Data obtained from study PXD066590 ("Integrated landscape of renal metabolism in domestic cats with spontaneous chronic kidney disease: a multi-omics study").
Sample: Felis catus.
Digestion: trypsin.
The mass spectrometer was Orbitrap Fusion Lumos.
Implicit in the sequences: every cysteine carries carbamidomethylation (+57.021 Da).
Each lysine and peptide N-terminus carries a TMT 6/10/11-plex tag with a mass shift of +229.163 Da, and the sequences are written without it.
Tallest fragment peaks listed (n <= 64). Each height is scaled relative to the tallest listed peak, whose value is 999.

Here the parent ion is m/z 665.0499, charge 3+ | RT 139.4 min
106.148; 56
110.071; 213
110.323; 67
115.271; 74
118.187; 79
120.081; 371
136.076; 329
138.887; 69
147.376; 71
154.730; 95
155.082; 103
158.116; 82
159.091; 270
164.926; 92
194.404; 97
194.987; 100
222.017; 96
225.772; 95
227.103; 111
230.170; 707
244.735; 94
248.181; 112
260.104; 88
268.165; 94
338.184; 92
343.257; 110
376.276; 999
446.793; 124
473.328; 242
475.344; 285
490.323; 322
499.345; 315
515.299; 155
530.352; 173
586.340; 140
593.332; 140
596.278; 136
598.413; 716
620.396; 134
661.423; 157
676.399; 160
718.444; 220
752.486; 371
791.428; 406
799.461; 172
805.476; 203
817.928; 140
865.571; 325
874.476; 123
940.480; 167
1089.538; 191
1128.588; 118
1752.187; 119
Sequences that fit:
1. VVAVPGLYCSGWVK - very high, 99%
PTMs: only the fixed ones | Theoretical neutral mass: 1992.1272 Da | Precursor mass error: +0.3 ppm | Intensity explained: 48% | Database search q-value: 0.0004 | Species: Felis catus | Precursor neutral mass: 1992.128 Da | Stretches of unproven order: V1-A3, P5-G6, Y8-C9
Marked peaks:
106.148; 56 unassigned
110.071; 213 unassigned
110.323; 67 unassigned
115.271; 74 unassigned
118.187; 79 unassigned
120.081; 371 unassigned
136.076; 329 imm(Y)
138.887; 69 unassigned
147.376; 71 unassigned
154.730; 95 unassigned
155.082; 103 PG internal
158.116; 82 unassigned
159.091; 270 imm(W)
164.926; 92 unassigned
194.404; 97 unassigned
194.987; 100 unassigned
222.017; 96 unassigned
225.772; 95 unassigned
227.103; 111 unassigned
230.170; 707 cleaved tag
244.735; 94 unassigned
248.181; 112 unassigned
260.104; 88 unassigned
268.165; 94 AVP internal
338.184; 92 unassigned
343.257; 110 unassigned
376.276; 999 y1
446.793; 124 unassigned
473.328; 242 unassigned
475.344; 285 y2
490.323; 322 unassigned
499.345; 315 b3
515.299; 155 unassigned
530.352; 173 unassigned
586.340; 140 unassigned
593.332; 140 unassigned
596.278; 136 unassigned
598.413; 716 b4
620.396; 134 unassigned
661.423; 157 y3
676.399; 160 unassigned
718.444; 220 y4
752.486; 371 b6
791.428; 406 unassigned
799.461; 172 unassigned
805.476; 203 y5
817.928; 140 unassigned
865.571; 325 b7
874.476; 123 unassigned
940.480; 167 unassigned
1089.538; 191 unassigned
1128.588; 118 unassigned
1752.187; 119 unassigned